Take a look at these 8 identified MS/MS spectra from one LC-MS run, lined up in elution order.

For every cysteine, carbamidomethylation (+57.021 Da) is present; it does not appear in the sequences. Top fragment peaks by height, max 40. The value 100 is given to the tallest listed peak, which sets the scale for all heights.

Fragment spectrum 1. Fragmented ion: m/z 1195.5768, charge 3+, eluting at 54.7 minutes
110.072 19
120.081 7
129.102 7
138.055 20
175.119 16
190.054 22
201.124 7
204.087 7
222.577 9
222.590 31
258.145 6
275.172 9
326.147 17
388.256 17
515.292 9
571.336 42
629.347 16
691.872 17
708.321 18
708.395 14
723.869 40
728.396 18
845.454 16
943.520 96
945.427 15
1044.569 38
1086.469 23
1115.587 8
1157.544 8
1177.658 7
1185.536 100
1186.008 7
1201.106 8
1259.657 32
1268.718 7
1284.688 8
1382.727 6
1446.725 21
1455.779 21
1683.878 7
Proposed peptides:
1) SHTPNPASYMVPSSASTSVNNPVSQTPSSGQVIQK (strong, 90%)
Modifications: none | Chemical formula: C151H242N44O55S | Monoisotopic mass: 3583.7213 Da | Bonds covered: 10 of 34 | From protein: PAN2-PAN3 deadenylation complex subunit PAN3 (PAN3, Q58A45) | Protein positions: 361-395
Matched peaks: 110.072 is imm H | 129.102 is y1-H2O | 258.145 is y2-NH3 | 275.172 is y2 | 326.147 is b3 | 388.256 is y3 | 728.396 is y14++ | 943.520 is y9 | 1044.569 is y10 | 1086.469 is b10 | 1157.544 is a11 | 1185.536 is b11 | 1259.657 is y12 | 1455.779 is y14 | 1683.878 is y16

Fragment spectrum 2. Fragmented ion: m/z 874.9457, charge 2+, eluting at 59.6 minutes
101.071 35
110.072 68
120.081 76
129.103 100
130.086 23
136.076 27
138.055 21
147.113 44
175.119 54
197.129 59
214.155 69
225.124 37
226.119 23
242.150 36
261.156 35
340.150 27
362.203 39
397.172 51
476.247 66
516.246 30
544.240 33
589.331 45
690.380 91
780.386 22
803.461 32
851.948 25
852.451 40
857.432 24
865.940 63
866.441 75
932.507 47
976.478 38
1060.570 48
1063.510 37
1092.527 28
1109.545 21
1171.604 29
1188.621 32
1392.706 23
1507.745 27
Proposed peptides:
1) QLN[Deamidated]GFQQEITLNTNK (very strong, 99%)
Modifications: deamidation on N3 | Chemical formula: C75H121N21O27 | Monoisotopic mass: 1747.8741 Da | Bonds covered: 12 of 14 | From protein: Nesprin-2 (SYNE2, Q8WXH0) | Protein positions: 6285-6299
Matched peaks: 101.071 is a1 | 120.081 is imm F | 129.103 is y1-H2O | 130.086 is y1-NH3 | 147.113 is y1 | 214.155 is a2 | 225.124 is b2-NH3 | 242.150 is b2 | 261.156 is y2 | 340.150 is b3-NH3 | 362.203 is y3 | 397.172 is b4-NH3 | 476.247 is y4 | 544.240 is b5-NH3 | 589.331 is y5 | 690.380 is y6 | 803.461 is y7 | 865.940 is precursor-H2O++ | 866.441 is precursor-H2O++ isotope | 932.507 is y8 | 1060.570 is y9 | 1171.604 is y10-NH3 | 1188.621 is y10 | 1392.706 is y12 | 1507.745 is y13

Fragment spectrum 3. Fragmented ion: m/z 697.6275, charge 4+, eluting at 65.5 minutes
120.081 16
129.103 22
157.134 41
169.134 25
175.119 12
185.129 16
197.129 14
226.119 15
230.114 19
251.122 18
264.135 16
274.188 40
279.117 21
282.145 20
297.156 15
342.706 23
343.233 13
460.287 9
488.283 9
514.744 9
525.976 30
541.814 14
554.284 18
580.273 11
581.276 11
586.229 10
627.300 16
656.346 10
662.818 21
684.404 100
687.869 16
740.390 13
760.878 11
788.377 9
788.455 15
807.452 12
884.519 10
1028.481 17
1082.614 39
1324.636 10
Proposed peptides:
1) AIPTVNHSGTFSPQAPVPTTVPVVDVR as its M+1 isotope (strong, 90%)
Modifications: none | Chemical formula: C125H200N34O38 | Monoisotopic mass: 2785.4763 Da | Bonds covered: 7 of 26 | From protein: Serine/threonine-protein kinase N2 (PKN2, Q16513) | Protein positions: 524-550
Matched peaks: 120.081 is imm F | 157.134 is a2 | 169.134 is int. PV-CO | 175.119 is y1 | 185.129 is b2 | 197.129 is int. PV | 226.119 is int. PQ | 274.188 is y2 | 297.156 is int. PQA | 342.706 is y6++ | 488.283 is y4 | 541.814 is y10++ | 554.284 is b11-H2O++ | 684.404 is y6 | 884.519 is y8 | 1082.614 is y10

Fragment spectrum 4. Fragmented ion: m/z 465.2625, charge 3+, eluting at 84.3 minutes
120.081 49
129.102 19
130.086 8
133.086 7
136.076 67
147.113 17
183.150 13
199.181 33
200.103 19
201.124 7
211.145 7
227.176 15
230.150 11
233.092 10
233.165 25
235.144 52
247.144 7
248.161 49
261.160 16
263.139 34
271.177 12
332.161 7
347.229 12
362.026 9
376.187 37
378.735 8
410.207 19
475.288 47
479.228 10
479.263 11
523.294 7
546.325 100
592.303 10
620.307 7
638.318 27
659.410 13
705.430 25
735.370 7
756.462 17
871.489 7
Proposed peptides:
1) YVFLDPLAGAVTK (very strong, 99%)
Modifications: none | Chemical formula: C67H104N14O18 | Monoisotopic mass: 1392.7653 Da | Bonds covered: 10 of 12
Matched peaks: 120.081 is imm F | 129.102 is y1-H2O | 130.086 is y1-NH3 | 136.076 is imm Y | 147.113 is y1 | 183.150 is int. PL-CO | 200.103 is int. AGA | 201.124 is y4-NH3++ | 211.145 is int. PL | 230.150 is y2-H2O | 233.165 is int. FL-CO | 235.144 is a2 | 247.144 is int. VF | 248.161 is y2 | 261.160 is int. FL | 263.139 is b2 | 347.229 is y3 | 376.187 is int. FLD | 378.735 is y8++ | 410.207 is b3 | 475.288 is y5 | 523.294 is b4 | 546.325 is y6 | 620.307 is b5-H2O | 638.318 is b5 | 659.410 is y7 | 735.370 is b6 | 756.462 is y8 | 871.489 is y9

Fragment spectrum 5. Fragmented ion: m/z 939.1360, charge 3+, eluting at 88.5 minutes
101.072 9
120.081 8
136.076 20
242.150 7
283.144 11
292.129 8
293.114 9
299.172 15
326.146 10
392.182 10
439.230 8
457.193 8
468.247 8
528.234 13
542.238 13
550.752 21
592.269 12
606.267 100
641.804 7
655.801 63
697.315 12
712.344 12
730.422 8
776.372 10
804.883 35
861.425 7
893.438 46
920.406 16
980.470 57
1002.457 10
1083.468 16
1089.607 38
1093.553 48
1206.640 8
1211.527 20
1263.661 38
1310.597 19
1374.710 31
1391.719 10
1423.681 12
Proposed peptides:
1) DHLHQTGMYQVIQGIISPVNDTYGK as its M+1 isotope (strong, 90%)
Modifications: none | Chemical formula: C124H192N34O39S | Monoisotopic mass: 2813.3807 Da | Bonds covered: 12 of 24 | From protein: Nicotinamide/nicotinic acid mononucleotide adenylyltransferase 3 (NMNAT3, Q96T66) | Protein positions: 31-55
Matched peaks: 101.072 is imm Q | 136.076 is imm Y | 242.150 is int. IQ | 292.129 is int. YQ | 299.172 is int. IQG | 468.247 is y4 | 542.238 is b9++ | 606.267 is b10++ | 655.801 is b11++ | 697.315 is y6 | 712.344 is b12++ | 776.372 is b13++ | 804.883 is b14++ | 861.425 is b15++ | 893.438 is y8 | 920.406 is b8 | 980.470 is y9 | 1083.468 is b9 | 1093.553 is y10 | 1206.640 is y11 | 1211.527 is b10 | 1263.661 is y12 | 1310.597 is b11 | 1391.719 is y13 | 1423.681 is b12

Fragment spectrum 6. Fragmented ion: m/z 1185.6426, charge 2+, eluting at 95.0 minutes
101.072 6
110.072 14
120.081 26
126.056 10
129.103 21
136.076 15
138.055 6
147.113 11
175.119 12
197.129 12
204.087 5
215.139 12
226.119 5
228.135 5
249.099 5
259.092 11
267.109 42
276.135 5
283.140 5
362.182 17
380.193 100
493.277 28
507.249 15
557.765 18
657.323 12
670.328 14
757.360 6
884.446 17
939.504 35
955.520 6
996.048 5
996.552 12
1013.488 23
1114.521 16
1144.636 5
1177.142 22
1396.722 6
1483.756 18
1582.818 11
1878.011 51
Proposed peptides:
1) EHIIPVVVSHN[Deamidated]AQMWQLLVR (strong, 85%)
Modifications: deamidation on N11 | Chemical formula: C108H172N30O28S | Monoisotopic mass: 2369.2678 Da | Bonds covered: 8 of 19 | From protein: Cadherin-16 (CDH16, O75309) | Protein positions: 739-758
Matched peaks: 101.072 is imm Q | 110.072 is imm H | 175.119 is y1 | 197.129 is int. PV | 249.099 is b2-H2O | 267.109 is b2 | 362.182 is b3-H2O | 380.193 is b3 | 493.277 is b4 | 939.504 is y16++ | 996.048 is y17++ | 996.552 is y17++ isotope | 1144.636 is y9 | 1177.142 is precursor-NH3++ | 1396.722 is y11 | 1483.756 is y12 | 1582.818 is y13 | 1878.011 is y16

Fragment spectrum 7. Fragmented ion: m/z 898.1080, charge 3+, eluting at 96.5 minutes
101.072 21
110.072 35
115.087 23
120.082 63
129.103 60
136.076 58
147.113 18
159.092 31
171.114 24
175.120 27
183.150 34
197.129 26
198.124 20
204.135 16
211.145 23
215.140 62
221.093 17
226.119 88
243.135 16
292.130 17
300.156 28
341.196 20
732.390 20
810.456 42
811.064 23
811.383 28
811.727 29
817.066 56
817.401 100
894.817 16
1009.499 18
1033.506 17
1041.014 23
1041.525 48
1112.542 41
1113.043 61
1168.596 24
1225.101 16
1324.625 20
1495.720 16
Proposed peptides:
1) ELPQGTSGQLWYYGEHLFMLHGK as its M+1 isotope (strong, 90%)
Modifications: none | Chemical formula: C125H179N31O34S | Monoisotopic mass: 2690.2951 Da | Bonds covered: 8 of 22 | From protein: Nucleolar protein 11 (NOL11, Q9H8H0) | Protein positions: 302-324
Matched peaks: 101.072 is imm Q | 110.072 is imm H | 120.082 is imm F | 129.103 is y1-H2O | 136.076 is imm Y | 147.113 is y1 | 159.092 is imm W | 204.135 is y2 | 215.140 is a2 | 243.135 is b2 | 341.196 is y3 | 732.390 is y6 | 817.066 is y21+++ | 817.401 is y21+++ isotope | 1033.506 is y17++ | 1112.542 is y19++ | 1113.043 is y19++ isotope | 1168.596 is y10 | 1225.101 is y21++

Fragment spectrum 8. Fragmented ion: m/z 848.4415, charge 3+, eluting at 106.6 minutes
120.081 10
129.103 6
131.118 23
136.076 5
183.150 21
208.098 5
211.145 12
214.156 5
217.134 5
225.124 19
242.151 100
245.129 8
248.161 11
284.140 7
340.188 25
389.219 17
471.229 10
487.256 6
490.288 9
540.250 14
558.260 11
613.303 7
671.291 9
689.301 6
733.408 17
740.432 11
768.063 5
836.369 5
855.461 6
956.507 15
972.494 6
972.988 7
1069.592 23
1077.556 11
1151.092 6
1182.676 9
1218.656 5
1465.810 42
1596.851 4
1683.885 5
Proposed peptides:
1) IQFPIEMSMPWILTDHILETK as its M+1 isotope (strong, 90%)
Modifications: none | Chemical formula: C118H184N26O32S2 | Monoisotopic mass: 2541.3011 Da | Bonds covered: 13 of 20
Matched peaks: 120.081 is imm F | 129.103 is y1-H2O | 183.150 is int. PI-CO | 211.145 is int. PI | 214.156 is a2 | 217.134 is int. FP-CO | 225.124 is b2-NH3 | 242.151 is b2 | 245.129 is int. FP | 248.161 is y2 | 284.140 is int. PW | 340.188 is int. PIE | 389.219 is b3 | 471.229 is int. PIEM | 487.256 is int. FPIE | 490.288 is y4 | 558.260 is int. PIEMS | 689.301 is int. PIEMSM | 733.408 is y12++ | 740.432 is y6 | 855.461 is y7 | 956.507 is y8 | 972.494 is y16++ | 972.988 is y16++ isotope | 1069.592 is y9 | 1077.556 is y18++ | 1151.092 is y19++ | 1182.676 is y10 | 1465.810 is y12 | 1596.851 is y13 | 1683.885 is y14

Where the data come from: Organism of origin: Homo sapiens. Sample conditions: material: kidney tissue; method: LC-MS/MS, Q Exactive HF. Proteolysis was carried out with trypsin. Method used for fragmentation: HCD.